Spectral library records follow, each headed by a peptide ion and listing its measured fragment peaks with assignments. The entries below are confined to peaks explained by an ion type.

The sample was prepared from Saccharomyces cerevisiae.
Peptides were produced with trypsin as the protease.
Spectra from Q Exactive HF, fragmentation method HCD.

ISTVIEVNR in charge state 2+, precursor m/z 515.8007
86.097; 100.0 imm(L/I)
72.082; 36.6 imm(V)
175.119; 32.3 y1
630.359; 18.6 y5
173.129; 16.9 a2
84.045; 12.1 imm(E-H2O)
201.124; 9.6 b2
74.061; 9.5 imm(T)
183.113; 9.1 b2-H2O
388.228; 8.6 y3
158.092; 8.0 y1-NH3
917.506; 6.2 y8
87.056; 6.1 imm(N)
112.087; 6.1 imm(R-NH3)
102.056; 6.0 imm(E)
830.475; 5.8 y7
272.137; 5.1 y2-NH3
729.428; 4.8 y6
284.161; 4.6 b3-H2O
How sure: 99%

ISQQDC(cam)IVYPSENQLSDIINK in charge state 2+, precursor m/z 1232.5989
1357.690; 100.0 y12
1521.763; 42.7 y13+i
1520.751; 40.2 y13
459.182; 32.7 int SQQD
261.153; 32.6 y2
689.379; 31.4 y6
669.313; 25.9 int PSENQL
389.146; 25.8 int DC(cam)I
404.120; 24.0 int QDC(cam)
372.148; 23.8 int QQD
556.230; 22.8 int PSENQ
344.155; 21.4 int SQQ
311.170; 20.3 b3-H2O
1340.656; 20.3 y12-NH3
802.455; 20.1 y7
1044.548; 19.3 y9
732.294; 18.4 b6
572.261; 17.7 b5
374.235; 16.9 y3
298.139; 16.7 int LSD-H2O
428.174; 16.2 int PSEN
714.280; 14.9 b6-H2O
1186.536; 14.9 b10-H2O
316.149; 14.2 int LSD
602.351; 13.6 y5
457.238; 13.6 b4
1619.804; 13.5 y14
704.300; 13.2 a6
487.320; 12.9 y4
How sure: 99%

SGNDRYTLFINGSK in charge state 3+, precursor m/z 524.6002
120.081; 100.0 imm(F)
129.103; 66.5 y1-H2O
136.076; 53.8 imm(Y)
147.113; 38.0 y1
405.210; 33.3 y4
130.087; 29.8 y1-NH3
291.167; 29.5 y3
388.185; 20.0 y4-NH3
518.296; 18.6 y5
766.350; 16.3 a7
530.233; 15.3 b5
234.146; 14.7 y2
145.061; 13.8 b2
117.066; 13.5 a2
776.331; 13.3 b7-H2O
794.349; 10.5 b7
216.135; 7.8 y2-H2O
112.087; 7.4 imm(R-NH3)
How sure: 99%

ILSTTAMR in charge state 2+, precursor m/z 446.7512
86.097; 100.0 imm(L/I)
175.119; 20.9 y1
199.181; 18.8 a2
666.325; 18.2 y6
74.061; 15.9 imm(T)
289.133; 7.5 y2-NH3
158.093; 6.3 y1-NH3
779.404; 4.2 y7
104.054; 4.0 imm(M)
227.176; 3.7 b2
112.088; 3.1 imm(R-NH3)
360.171; 2.5 y3-NH3
231.114; 2.4 y4-NH3^2
478.244; 2.4 y4
How sure: 98%